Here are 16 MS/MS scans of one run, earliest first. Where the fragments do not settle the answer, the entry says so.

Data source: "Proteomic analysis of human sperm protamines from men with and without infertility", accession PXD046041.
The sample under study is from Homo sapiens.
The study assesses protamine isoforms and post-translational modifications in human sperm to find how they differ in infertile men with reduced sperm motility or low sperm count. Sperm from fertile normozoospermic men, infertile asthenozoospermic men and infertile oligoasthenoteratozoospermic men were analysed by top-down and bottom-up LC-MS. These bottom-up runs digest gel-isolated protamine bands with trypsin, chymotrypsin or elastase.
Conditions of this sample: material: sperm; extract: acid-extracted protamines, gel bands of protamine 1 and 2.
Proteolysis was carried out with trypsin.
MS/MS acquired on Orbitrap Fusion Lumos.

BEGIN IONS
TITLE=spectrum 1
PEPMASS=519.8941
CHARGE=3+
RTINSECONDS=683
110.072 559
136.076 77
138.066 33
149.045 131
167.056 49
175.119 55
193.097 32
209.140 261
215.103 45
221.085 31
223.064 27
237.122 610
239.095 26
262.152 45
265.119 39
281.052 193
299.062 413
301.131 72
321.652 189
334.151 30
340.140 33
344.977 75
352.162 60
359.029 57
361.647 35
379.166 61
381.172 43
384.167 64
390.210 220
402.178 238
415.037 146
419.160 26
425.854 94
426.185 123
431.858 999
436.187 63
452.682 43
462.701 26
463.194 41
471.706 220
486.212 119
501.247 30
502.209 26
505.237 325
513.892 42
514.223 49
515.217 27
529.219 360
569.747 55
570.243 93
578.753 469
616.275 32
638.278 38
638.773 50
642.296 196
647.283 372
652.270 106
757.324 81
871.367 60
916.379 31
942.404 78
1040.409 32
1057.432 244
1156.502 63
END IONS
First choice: TYHVDANDHDQSR (prob. 0.99)
Precursor mass error: +0.0 ppm
Intensity explained: 76%
Residues the ladder does not order: none
Peaks accounted for: 110.07 -> imm H, 136.08 -> imm Y, 175.12 -> y1, 215.10 -> VD internal, 237.12 -> a2, 262.15 -> y2, 265.12 -> b2, 301.13 -> YH internal, 321.65 -> y5^2, 352.16 -> HVD internal, 379.17 -> y6^2, 384.17 -> b3-H2O, 390.21 -> y3, 402.18 -> b3, 431.86 -> y11^3, 436.19 -> y7^2, 462.70 -> y8-H2O^2, 463.19 -> y8-NH3^2, 471.71 -> y8^2, 486.21 -> y12^3, 501.25 -> b4, 505.24 -> y4, 513.89 -> p-H2O^3, 514.22 -> p-NH3^3, 529.22 -> y9^2, 569.75 -> y10-H2O^2, 570.24 -> y10-NH3^2, 578.75 -> y10^2, 616.28 -> b5, 638.28 -> y11-H2O^2, 638.77 -> y11-NH3^2, 642.30 -> y5, 647.28 -> y11^2, 757.32 -> y6, 871.37 -> y7, 916.38 -> b8, 942.40 -> y8, 1040.41 -> y9-NH3, 1057.43 -> y9, 1156.50 -> y10

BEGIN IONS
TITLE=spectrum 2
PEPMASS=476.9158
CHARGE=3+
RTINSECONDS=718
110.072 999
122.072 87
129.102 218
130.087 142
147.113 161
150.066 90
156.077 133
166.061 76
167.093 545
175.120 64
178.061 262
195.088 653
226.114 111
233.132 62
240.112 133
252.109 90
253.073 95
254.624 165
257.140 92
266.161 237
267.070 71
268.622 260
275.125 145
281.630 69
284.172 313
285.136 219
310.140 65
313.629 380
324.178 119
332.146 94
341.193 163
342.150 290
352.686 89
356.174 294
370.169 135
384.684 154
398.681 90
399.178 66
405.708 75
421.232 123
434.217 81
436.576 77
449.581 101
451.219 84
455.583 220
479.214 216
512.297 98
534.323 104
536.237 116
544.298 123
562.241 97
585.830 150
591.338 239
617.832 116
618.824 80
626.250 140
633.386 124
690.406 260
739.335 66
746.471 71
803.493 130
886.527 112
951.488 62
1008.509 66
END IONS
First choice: GHFHM[Oxidation]IVIH[Carbamidomethyl]HK (prob. 0.35) or GHFHM[Oxidation]IVIHH[Carbamidomethyl]K (prob. 0.05)
Peaks accounted for, assuming the first: 110.07 -> imm H, 129.10 -> y1-H2O, 130.09 -> y1-NH3, 147.11 -> y1, 167.09 -> a2, 195.09 -> b2, 240.11 -> b4^2, 257.14 -> HF-CO internal, 266.16 -> y2-H2O, 284.17 -> y2, 285.14 -> HF internal, 313.63 -> b5^2, 332.15 -> H[Carbamidomethyl]H internal, 370.17 -> b6^2, 451.22 -> a4, 455.58 -> p-CH4SO^3, 479.21 -> b4, 512.30 -> y8-CH4SO^2, 544.30 -> y8^2, 585.83 -> y9-CH4SO^2, 591.34 -> y4, 617.83 -> y9^2, 626.25 -> b5, 690.41 -> y5, 739.34 -> b6, 803.49 -> y6, 886.53 -> y7-CH4SO, 951.49 -> b8

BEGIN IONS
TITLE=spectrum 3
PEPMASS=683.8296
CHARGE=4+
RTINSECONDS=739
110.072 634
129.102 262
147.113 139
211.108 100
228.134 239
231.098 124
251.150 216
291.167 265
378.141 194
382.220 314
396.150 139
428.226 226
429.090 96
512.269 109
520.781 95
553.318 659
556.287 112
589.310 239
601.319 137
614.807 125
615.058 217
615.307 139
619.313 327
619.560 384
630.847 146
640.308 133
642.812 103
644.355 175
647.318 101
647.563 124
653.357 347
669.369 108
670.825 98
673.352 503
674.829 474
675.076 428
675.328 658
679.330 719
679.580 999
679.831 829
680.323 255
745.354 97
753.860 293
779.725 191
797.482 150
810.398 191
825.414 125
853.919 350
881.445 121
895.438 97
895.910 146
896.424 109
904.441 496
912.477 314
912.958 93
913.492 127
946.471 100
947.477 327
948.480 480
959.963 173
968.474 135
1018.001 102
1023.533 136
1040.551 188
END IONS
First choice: unidentified

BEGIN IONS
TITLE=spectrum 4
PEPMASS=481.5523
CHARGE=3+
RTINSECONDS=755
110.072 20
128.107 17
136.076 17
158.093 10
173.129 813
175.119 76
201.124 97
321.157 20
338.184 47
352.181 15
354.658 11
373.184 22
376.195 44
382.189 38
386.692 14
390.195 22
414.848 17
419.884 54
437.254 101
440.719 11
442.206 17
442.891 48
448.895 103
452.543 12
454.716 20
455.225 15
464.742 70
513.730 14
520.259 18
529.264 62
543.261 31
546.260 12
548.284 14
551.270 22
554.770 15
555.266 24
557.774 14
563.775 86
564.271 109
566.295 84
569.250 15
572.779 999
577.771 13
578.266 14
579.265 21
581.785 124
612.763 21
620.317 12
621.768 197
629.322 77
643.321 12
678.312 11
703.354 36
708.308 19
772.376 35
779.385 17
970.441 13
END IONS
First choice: SLSERS[Phospho]HEVYR (prob. 0.99)
Precursor mass error: -0.0 ppm
Intensity explained: 79%
Residues the ladder does not order: S3-E4, R5-S6
Peaks accounted for: 110.07 -> imm H, 136.08 -> imm Y, 158.09 -> y1-NH3, 173.13 -> a2, 175.12 -> y1, 201.12 -> b2, 321.16 -> y2-NH3, 338.18 -> y2, 352.18 -> y5^2, 373.18 -> SER internal, 386.69 -> y6-H3PO4^2, 390.20 -> b7-H3PO4^2, 414.85 -> y9^3, 437.25 -> y3, 448.90 -> p-H3PO4^3, 452.54 -> y10^3, 454.72 -> b8-H3PO4^2, 464.74 -> y7-H3PO4^2, 513.73 -> y7^2, 529.26 -> y8-H3PO4^2, 548.28 -> y4-H2O, 566.30 -> y4, 569.25 -> y8-H2O^2, 572.78 -> y9-H3PO4^2, 612.76 -> y9-H2O^2, 621.77 -> y9^2, 629.32 -> y10-H3PO4^2, 678.31 -> y10^2, 703.35 -> y5, 772.38 -> y6-H3PO4, 779.39 -> b7-H3PO4

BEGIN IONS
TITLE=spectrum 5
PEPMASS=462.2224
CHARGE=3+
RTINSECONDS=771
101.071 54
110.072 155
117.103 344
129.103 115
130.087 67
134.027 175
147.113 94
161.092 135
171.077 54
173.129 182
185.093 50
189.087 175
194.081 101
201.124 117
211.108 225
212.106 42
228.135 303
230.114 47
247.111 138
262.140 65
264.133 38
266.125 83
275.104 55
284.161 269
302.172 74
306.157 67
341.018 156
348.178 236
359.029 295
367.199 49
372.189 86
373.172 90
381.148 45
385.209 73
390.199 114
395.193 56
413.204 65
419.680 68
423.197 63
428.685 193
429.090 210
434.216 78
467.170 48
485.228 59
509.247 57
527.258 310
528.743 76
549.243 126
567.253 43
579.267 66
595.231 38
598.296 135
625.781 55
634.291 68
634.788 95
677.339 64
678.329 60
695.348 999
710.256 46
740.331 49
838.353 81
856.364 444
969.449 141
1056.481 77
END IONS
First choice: unknown

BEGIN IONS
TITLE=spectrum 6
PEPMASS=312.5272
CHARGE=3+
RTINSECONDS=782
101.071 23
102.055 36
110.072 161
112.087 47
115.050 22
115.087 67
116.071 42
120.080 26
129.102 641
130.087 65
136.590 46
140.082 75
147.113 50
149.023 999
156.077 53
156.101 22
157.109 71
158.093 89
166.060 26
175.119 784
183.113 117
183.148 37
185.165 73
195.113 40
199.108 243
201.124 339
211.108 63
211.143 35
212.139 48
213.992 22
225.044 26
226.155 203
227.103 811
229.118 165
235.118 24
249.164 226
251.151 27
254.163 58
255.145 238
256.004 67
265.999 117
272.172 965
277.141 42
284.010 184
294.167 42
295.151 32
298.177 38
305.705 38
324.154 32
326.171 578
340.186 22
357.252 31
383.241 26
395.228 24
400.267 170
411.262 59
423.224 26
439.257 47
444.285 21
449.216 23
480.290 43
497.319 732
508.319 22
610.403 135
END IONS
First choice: PEVLPKPR (prob. 0.99)
Precursor mass error: -0.2 ppm
Intensity explained: 65%
Residues the ladder does not order: P1-E2
Peaks accounted for: 102.06 -> imm E, 112.09 -> imm R-NH3, 136.59 -> y2^2, 157.11 -> y1-H2O, 158.09 -> y1-NH3, 175.12 -> y1, 183.15 -> LP-CO internal, 199.11 -> a2, 201.12 -> EV-CO internal, 211.11 -> EV-H2O internal, 211.14 -> LP internal, 226.16 -> PK internal, 227.10 -> b2, 229.12 -> EV internal, 249.16 -> y4^2, 254.16 -> y2-H2O, 255.15 -> y2-NH3, 272.17 -> y2, 298.18 -> a3, 305.71 -> y5^2, 326.17 -> b3, 383.24 -> y3-NH3, 400.27 -> y3, 411.26 -> a4, 439.26 -> b4, 480.29 -> y4-NH3, 497.32 -> y4, 610.40 -> y5

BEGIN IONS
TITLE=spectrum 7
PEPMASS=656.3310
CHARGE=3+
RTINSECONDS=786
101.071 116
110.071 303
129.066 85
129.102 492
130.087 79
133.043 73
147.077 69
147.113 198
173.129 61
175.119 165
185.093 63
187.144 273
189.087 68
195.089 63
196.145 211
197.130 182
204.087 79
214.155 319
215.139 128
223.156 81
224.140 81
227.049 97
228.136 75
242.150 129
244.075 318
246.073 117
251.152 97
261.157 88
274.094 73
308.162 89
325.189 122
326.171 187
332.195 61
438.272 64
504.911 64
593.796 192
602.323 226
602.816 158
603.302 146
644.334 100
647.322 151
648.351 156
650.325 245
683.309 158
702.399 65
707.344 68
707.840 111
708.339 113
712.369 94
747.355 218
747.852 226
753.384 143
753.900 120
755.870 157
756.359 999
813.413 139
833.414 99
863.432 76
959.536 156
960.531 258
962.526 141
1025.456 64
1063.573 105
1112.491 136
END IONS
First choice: QITIPSQEQEHSQ[Deamidated]KANK (prob. 0.65) or QITIPSQEQ[Deamidated]EHSQKANK (prob. 0.10) or QITIPSQ[Deamidated]EQEHSQKANK (prob. 0.10)
Peaks accounted for, assuming the first: 101.07 -> a1, 110.07 -> imm H, 129.10 -> y1-H2O, 130.09 -> y1-NH3, 147.11 -> y1, 214.16 -> a2, 224.14 -> b2-H2O, 242.15 -> b2, 261.16 -> y2, 325.19 -> b3-H2O, 326.17 -> b3-NH3, 332.20 -> y3, 438.27 -> b4-H2O, 650.33 -> p-H2O^3, 707.84 -> y12^2, 708.34 -> y12^2 M+1, 747.36 -> y13-H2O^2, 747.85 -> y13-NH3^2, 756.36 -> y13^2, 813.41 -> y7, 863.43 -> y15^2

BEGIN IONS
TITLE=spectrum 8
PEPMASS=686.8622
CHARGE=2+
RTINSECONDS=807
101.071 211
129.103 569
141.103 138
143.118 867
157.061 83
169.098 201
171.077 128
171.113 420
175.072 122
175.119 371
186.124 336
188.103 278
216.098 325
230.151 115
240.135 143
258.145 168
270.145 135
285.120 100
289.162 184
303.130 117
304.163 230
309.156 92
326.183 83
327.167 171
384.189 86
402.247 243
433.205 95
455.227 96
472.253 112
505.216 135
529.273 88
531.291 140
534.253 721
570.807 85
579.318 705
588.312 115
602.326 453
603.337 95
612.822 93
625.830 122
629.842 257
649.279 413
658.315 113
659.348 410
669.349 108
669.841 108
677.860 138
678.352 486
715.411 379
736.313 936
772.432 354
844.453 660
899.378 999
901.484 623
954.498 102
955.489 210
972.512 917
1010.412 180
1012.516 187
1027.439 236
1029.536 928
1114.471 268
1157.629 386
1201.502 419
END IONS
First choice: NTKQE[Carbamidomethyl]IAEINR (prob. 0.50) or NTK[Carbamidomethyl]QEIAEINR (prob. 0.20)
Peaks accounted for, assuming the first: 101.07 -> imm Q, 175.12 -> y1, 188.10 -> a2, 216.10 -> b2, 289.16 -> y2, 326.18 -> b3-H2O, 327.17 -> b3-NH3, 402.25 -> y3, 455.23 -> b4-NH3, 472.25 -> b4, 531.29 -> y4, 570.81 -> y9-NH3^2, 579.32 -> y9^2, 602.33 -> y5, 629.84 -> y10^2, 658.32 -> b5, 677.86 -> p-H2O^2, 678.35 -> p-NH3^2, 715.41 -> y6, 1012.52 -> y8-NH3, 1029.54 -> y8, 1157.63 -> y9

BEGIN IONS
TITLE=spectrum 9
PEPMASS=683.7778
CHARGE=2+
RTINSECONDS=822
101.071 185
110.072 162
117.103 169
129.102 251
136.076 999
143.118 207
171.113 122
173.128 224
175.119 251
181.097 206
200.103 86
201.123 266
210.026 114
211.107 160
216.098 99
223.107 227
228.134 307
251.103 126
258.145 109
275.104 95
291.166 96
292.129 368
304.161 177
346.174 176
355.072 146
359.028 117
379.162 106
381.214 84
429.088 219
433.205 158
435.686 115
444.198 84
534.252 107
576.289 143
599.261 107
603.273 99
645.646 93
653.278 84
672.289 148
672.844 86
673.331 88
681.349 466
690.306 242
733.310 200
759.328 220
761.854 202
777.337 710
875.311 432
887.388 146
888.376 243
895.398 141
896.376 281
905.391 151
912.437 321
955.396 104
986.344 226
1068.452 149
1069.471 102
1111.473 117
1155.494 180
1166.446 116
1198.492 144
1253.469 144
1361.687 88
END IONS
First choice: ISYQSSS[Phospho]TEER (prob. 0.90) or ISYQSS[Phospho]STEER (prob. 0.10)
Precursor mass error: -2.9 ppm
Intensity explained: 41%
Residues the ladder does not order: Y3-Q4, S5-S7
Peaks accounted for, assuming the first: 101.07 -> imm Q, 136.08 -> imm Y, 173.13 -> a2, 175.12 -> y1, 201.12 -> b2, 304.16 -> y2, 346.17 -> b3-H2O, 379.16 -> SYQ internal, 433.21 -> y3, 534.25 -> y4, 603.27 -> y5-H3PO4, 690.31 -> y6-H3PO4, 777.34 -> y7-H3PO4, 875.31 -> y7, 905.39 -> y8-H3PO4, 986.34 -> y8-NH3, 1068.45 -> y9-H3PO4, 1155.49 -> y10-H3PO4, 1166.45 -> y9, 1253.47 -> y10

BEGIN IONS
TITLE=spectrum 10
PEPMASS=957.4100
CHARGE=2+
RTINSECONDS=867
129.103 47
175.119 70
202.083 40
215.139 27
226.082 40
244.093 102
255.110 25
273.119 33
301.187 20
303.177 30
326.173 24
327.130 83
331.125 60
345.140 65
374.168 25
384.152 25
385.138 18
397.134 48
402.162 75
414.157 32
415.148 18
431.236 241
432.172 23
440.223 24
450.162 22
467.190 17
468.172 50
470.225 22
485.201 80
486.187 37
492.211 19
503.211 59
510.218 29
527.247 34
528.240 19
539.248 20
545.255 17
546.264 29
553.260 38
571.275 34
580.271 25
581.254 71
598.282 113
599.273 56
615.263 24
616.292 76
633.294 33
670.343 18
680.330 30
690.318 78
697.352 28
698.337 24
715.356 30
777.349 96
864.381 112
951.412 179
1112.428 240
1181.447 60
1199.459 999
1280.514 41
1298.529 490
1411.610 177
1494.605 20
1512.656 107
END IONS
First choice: unidentified

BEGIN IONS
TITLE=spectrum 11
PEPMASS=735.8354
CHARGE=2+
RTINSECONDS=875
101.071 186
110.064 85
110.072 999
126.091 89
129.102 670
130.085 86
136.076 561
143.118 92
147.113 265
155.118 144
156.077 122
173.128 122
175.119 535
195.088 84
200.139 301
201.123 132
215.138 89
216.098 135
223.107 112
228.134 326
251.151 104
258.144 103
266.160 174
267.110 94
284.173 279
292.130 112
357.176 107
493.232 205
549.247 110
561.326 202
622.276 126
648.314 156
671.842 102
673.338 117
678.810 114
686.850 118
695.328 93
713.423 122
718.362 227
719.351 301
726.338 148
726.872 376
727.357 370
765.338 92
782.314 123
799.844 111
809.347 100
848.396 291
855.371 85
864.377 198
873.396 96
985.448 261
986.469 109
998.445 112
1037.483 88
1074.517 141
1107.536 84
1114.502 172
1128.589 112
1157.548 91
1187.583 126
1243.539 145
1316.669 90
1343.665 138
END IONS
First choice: NLEEHEAVC[Carbamidomethyl]VN[Deamidated]R (prob. 0.98)
Precursor mass error: -0.4 ppm
Intensity explained: 35%
Residues the ladder does not order: C9-N11
Peaks accounted for: 110.07 -> imm H, 175.12 -> y1, 200.14 -> a2, 228.13 -> b2, 357.18 -> b3, 493.23 -> y8^2, 549.25 -> y4, 622.28 -> y10^2, 648.31 -> y5, 678.81 -> y11^2, 719.35 -> y6, 848.40 -> y7, 985.45 -> y8, 1114.50 -> y9, 1243.54 -> y10

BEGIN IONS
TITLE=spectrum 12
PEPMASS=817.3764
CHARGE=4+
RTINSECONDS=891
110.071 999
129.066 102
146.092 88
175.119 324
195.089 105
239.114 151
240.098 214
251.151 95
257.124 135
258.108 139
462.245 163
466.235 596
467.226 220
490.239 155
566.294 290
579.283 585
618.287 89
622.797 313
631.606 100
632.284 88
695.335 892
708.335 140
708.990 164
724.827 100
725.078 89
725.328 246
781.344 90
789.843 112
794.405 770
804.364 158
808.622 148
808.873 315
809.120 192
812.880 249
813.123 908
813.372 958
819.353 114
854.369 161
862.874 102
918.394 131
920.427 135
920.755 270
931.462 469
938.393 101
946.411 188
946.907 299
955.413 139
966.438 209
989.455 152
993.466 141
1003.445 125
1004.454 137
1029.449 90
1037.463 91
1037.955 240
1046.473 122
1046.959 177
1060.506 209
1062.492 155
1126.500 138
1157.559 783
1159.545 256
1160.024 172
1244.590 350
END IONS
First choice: QQLHGQEQGHHGQ[Deamidated]EEQGLSPEHVEVYER (prob. 0.25) or QQLHGQ[Deamidated]EQGHHGQEEQGLSPEHVEVYER (prob. 0.25) or QQLHGQEQ[Deamidated]GHHGQEEQGLSPEHVEVYER (prob. 0.20) or Q[Deamidated]QLHGQEQGHHGQEEQGLSPEHVEVYER (prob. 0.10)
Peaks accounted for, assuming the first: 110.07 -> imm H, 175.12 -> y1, 195.09 -> HG internal, 239.11 -> b2-H2O, 240.10 -> b2-NH3, 251.15 -> LH internal, 257.12 -> b2, 258.11 -> QE internal, 466.24 -> y7^2, 467.23 -> y3, 490.24 -> b4-NH3, 566.29 -> y4, 579.28 -> y9^2, 622.80 -> y10^2, 632.28 -> b11-NH3^2, 695.34 -> y5, 724.83 -> b13-H2O^2, 725.08 -> y25^4, 725.33 -> y25^4 M+1, 789.84 -> b14-NH3^2, 794.41 -> y6, 804.36 -> b7-NH3, 812.88 -> p-H2O^4, 813.12 -> p-NH3^4, 813.37 -> p-NH3^4 M+1, 862.87 -> b15^2, 918.39 -> b16-NH3^2, 920.76 -> y24^3, 931.46 -> y7, 946.41 -> b17-H2O^2, 946.91 -> b17-NH3^2, 955.41 -> b17^2, 966.44 -> y25^3, 1003.45 -> b18-NH3^2, 1046.47 -> b19-H2O^2, 1046.96 -> b19-NH3^2, 1060.51 -> y8, 1062.49 -> y18^2, 1126.50 -> b10-NH3, 1157.56 -> y9, 1244.59 -> y10

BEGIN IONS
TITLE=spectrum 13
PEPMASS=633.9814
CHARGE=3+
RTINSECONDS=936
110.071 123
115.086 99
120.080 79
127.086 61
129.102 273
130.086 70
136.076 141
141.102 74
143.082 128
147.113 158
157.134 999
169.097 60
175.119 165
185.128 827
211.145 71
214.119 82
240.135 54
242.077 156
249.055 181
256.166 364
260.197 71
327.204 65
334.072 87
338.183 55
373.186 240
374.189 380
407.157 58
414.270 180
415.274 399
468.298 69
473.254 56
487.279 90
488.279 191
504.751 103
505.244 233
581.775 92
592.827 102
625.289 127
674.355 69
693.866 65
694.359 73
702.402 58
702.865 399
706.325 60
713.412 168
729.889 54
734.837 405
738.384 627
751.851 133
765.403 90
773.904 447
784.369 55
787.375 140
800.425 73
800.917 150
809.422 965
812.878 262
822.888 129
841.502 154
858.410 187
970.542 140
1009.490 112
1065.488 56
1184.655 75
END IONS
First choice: ALAAAGYDVEKNNS[Phospho]RIK (prob. 0.95)
Precursor mass error: -1.5 ppm
Intensity explained: 59%
Residues the ladder does not order: A1-L2, G6-R15
Peaks accounted for: 115.09 -> AA-CO internal, 129.10 -> y1-H2O, 130.09 -> y1-NH3, 136.08 -> imm Y, 143.08 -> AA internal, 147.11 -> y1, 157.13 -> a2, 185.13 -> b2, 214.12 -> AAA internal, 256.17 -> b3, 260.20 -> y2, 327.20 -> b4, 407.16 -> AGYD internal, 592.83 -> y10-H3PO4^2, 674.36 -> y11-H3PO4^2, 702.87 -> y12-H3PO4^2, 713.41 -> y6-H3PO4, 738.38 -> y13-H3PO4^2, 751.85 -> y12^2, 773.90 -> y14-H3PO4^2, 787.38 -> y13^2, 809.42 -> y15-H3PO4^2, 822.89 -> y14^2, 841.50 -> y7-H3PO4, 858.41 -> y15^2, 970.54 -> y8-H3PO4

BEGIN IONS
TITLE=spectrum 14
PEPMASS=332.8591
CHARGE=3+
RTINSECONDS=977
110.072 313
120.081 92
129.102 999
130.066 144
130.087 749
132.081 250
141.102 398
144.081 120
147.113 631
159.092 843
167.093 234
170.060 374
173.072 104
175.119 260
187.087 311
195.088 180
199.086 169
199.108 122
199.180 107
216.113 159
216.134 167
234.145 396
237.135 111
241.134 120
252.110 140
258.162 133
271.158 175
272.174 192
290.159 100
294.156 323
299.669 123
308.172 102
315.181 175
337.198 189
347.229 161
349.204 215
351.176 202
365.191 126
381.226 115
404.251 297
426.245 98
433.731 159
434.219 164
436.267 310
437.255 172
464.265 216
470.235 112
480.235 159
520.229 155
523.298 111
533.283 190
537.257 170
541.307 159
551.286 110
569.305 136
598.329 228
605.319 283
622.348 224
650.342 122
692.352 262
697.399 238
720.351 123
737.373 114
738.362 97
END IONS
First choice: LWVH[Carbamidomethyl]GLSK (prob. 0.65)
Peaks accounted for: 110.07 -> imm H, 129.10 -> y1-H2O, 130.09 -> y1-NH3, 147.11 -> y1, 159.09 -> imm W, 216.13 -> y2-H2O, 234.15 -> y2, 272.17 -> a2, 299.67 -> y5^2, 347.23 -> y3, 349.20 -> y6^2, 351.18 -> VH[Carbamidomethyl]G internal, 365.19 -> H[Carbamidomethyl]GL internal, 381.23 -> b3-H2O, 404.25 -> y4, 433.73 -> y7-NH3^2, 464.27 -> VH[Carbamidomethyl]GL internal, 480.24 -> WVH[Carbamidomethyl] internal, 537.26 -> WVH[Carbamidomethyl]G internal, 598.33 -> y5, 622.35 -> a5, 650.34 -> b5, 697.40 -> y6

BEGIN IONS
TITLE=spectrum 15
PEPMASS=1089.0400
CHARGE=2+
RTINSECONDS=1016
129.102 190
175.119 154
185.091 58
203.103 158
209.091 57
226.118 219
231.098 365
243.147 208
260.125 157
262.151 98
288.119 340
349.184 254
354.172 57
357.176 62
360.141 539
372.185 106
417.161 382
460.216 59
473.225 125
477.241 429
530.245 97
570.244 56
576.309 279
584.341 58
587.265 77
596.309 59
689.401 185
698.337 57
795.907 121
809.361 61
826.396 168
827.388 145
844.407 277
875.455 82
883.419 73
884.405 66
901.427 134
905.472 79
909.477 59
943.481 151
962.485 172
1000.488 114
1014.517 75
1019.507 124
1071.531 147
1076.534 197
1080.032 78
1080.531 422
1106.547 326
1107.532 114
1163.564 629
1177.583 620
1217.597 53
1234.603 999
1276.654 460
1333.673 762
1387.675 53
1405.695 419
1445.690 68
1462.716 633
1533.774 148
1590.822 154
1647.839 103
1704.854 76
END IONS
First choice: TEELNKEVASNSE[Carbamidomethyl]LVQSSR (prob. 0.70)
Peaks accounted for: 175.12 -> y1, 203.10 -> a2, 231.10 -> b2, 243.15 -> NK internal, 262.15 -> y2, 349.18 -> y3, 357.18 -> ELN internal, 360.14 -> b3, 372.19 -> NKE internal, 460.22 -> y4-NH3, 473.23 -> b4, 477.24 -> y4, 570.24 -> b5-NH3, 576.31 -> y5, 587.27 -> b5, 689.40 -> y6, 698.34 -> b6-NH3, 795.91 -> y14^2, 826.40 -> b7-H2O, 827.39 -> b7-NH3, 844.41 -> b7, 875.46 -> y7, 909.48 -> y16^2, 943.48 -> b8, 962.49 -> y8, 1014.52 -> b9, 1076.53 -> y9, 1080.03 -> p-H2O^2, 1080.53 -> p-NH3^2, 1163.56 -> y10, 1217.60 -> y11-NH3, 1234.60 -> y11, 1333.67 -> y12, 1445.69 -> y13-NH3, 1462.72 -> y13, 1590.82 -> y14, 1704.85 -> y15

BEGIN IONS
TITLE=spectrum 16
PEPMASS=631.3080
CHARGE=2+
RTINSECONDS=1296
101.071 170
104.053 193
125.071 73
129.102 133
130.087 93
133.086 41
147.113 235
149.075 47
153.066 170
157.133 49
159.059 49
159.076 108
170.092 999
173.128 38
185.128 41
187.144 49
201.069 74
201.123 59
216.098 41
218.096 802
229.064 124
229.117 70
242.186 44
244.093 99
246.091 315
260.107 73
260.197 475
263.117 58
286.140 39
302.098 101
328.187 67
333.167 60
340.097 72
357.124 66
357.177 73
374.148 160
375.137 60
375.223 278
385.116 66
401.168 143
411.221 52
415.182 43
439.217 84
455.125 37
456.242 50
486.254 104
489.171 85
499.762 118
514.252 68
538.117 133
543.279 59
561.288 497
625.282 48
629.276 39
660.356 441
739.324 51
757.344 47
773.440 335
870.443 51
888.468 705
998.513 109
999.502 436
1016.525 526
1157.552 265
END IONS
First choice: NMQDLVE[Carbamidomethyl]DLK (prob. 0.75)
Peaks accounted for: 101.07 -> imm Q, 104.05 -> imm M, 129.10 -> y1-H2O, 130.09 -> y1-NH3, 147.11 -> y1, 201.12 -> DL-CO internal, 216.10 -> QD-CO internal, 218.10 -> a2, 229.06 -> b2-NH3, 229.12 -> DL internal, 242.19 -> y2-H2O, 244.09 -> QD internal, 246.09 -> b2, 260.11 -> MQ internal, 260.20 -> y2, 286.14 -> VE[Carbamidomethyl] internal, 302.10 -> E[Carbamidomethyl]D internal, 328.19 -> DLV internal, 357.12 -> b3-NH3, 357.18 -> QDL internal, 374.15 -> b3, 375.22 -> y3, 401.17 -> VE[Carbamidomethyl]D internal, 415.18 -> E[Carbamidomethyl]DL internal, 456.24 -> QDLV internal, 489.17 -> b4, 499.76 -> y8-H2O^2, 514.25 -> DLVE[Carbamidomethyl] internal, 543.28 -> y4-H2O, 561.29 -> y4, 660.36 -> y5, 773.44 -> y6, 888.47 -> y7, 998.51 -> y8-H2O, 999.50 -> y8-NH3, 1016.53 -> y8